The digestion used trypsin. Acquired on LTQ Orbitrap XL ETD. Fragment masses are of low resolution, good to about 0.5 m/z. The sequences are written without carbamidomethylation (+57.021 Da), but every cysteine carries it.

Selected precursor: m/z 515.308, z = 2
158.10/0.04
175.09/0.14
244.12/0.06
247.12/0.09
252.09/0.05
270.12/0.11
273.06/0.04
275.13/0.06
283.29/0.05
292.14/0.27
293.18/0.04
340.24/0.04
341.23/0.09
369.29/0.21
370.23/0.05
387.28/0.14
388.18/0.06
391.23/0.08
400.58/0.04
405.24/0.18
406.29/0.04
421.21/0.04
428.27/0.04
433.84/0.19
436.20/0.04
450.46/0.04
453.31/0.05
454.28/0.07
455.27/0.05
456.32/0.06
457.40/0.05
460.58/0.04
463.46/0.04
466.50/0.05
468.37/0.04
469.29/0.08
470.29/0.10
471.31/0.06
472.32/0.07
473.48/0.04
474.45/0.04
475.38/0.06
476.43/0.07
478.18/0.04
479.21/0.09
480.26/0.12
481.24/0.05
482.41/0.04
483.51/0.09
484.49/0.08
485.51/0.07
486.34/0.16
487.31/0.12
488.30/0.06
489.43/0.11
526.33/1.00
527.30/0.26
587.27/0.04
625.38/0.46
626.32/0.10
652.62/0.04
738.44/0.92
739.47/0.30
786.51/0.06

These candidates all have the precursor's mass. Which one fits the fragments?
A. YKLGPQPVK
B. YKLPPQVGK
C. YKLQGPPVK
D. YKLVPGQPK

Answer D: YKLVPGQPK. Matches (b and y ions) = 7 for A, 7 for B, 6 for C and 9 for D.

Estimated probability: 99%
Explained peaks: y2 = 244.12 | b2-NH3 = 275.13 | b2 = 292.14 | b3-H2O = 387.28 | b3 = 405.24 | b3 M+1 = 406.29 | b4-H2O = 486.34 | y5 = 526.33 | y5 M+1 = 527.30 | y6 = 625.38 | y6 M+1 = 626.32 | y7 = 738.44 | y7 M+1 = 739.47 | b7 = 786.51